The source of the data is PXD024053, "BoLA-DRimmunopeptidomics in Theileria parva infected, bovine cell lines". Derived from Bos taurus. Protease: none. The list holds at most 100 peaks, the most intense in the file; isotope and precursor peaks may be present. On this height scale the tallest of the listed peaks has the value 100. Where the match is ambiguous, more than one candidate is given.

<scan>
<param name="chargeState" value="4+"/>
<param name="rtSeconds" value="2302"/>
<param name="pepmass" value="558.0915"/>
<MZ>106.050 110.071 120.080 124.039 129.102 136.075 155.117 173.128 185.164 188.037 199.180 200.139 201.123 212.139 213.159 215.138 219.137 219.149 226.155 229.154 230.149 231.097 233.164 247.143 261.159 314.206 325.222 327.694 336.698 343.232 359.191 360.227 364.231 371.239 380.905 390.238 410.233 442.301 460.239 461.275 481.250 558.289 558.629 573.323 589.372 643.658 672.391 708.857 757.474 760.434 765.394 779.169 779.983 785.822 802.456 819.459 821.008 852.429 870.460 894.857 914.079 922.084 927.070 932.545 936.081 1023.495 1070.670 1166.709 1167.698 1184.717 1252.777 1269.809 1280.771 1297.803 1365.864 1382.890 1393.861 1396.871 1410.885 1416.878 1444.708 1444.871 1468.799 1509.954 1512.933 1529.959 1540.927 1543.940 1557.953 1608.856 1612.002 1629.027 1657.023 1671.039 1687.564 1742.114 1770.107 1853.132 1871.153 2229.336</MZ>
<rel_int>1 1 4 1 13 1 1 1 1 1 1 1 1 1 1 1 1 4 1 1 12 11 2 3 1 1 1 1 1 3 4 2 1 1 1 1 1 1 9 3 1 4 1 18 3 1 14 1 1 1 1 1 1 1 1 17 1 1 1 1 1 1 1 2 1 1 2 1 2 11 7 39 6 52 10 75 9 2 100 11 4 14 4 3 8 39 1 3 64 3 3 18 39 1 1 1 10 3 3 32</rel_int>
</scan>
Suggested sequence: TRVTIRKSKNILFVITKPD, 0.99
Molecular formula: C101H177N29O27 | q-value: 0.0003 | Taxon: Bos taurus | Measured neutral mass: 2228.337 Da | Residues whose order the peaks leave open: T1-R6, K7-K9, P18-D19
Identified fragments: 231.097 -> y2, 359.191 -> y3, 460.239 -> y4, 573.323 -> y5, 672.391 -> y6, 336.698 -> y6++, 819.459 -> y7, 410.233 -> y7++, 932.545 -> y8, 364.231 -> b6++, 1070.670 -> b9, 1184.717 -> b10, 1297.803 -> b11, 1410.885 -> b12, 1557.953 -> b13, 1657.023 -> b14, 1770.107 -> b15, 1871.153 -> b16, 936.081 -> b16++, 327.694 -> y6-H2O++, 1166.709 -> b10-H2O, 1167.698 -> b10-NH3, 1280.771 -> b11-NH3, 1393.861 -> b12-NH3, 1540.927 -> b13-NH3, 1853.132 -> b16-H2O, 927.070 -> b16-H2O++, 1269.809 -> a11, 1382.890 -> a12, 1529.959 -> a13, 1629.027 -> a14, 1742.114 -> a15, 2229.336 -> parent, 173.128 -> int(VT-CO), 185.164 -> int(VI-CO), 201.123 -> int(VT), 212.139 -> int(TK-H2O), 213.159 -> int(VI), 215.138 -> int(TI), 219.149 -> int(FV-CO), 226.155 -> int(KP), 230.149 -> int(TK), 233.164 -> int(LF-CO), 247.143 -> int(FV), 261.159 -> int(LF), 314.206 -> int(VTI), 325.222 -> int(ITK-H2O), 343.232 -> int(ITK), 360.227 -> int(LFV), 371.239 -> int(TIR), 442.301 -> int(VITK), 461.275 -> int(FVIT), 120.080 -> imm(F)
Another precursor seems to contribute: GM[+15.9949]TFRVLSDHRGAPI, charge 3, m/z 558.29; its peaks: 229.154 -> y2, 765.394 -> y7, 852.429 -> y8, 1023.495 -> b9, 1444.708 -> b13, 1468.799 -> y13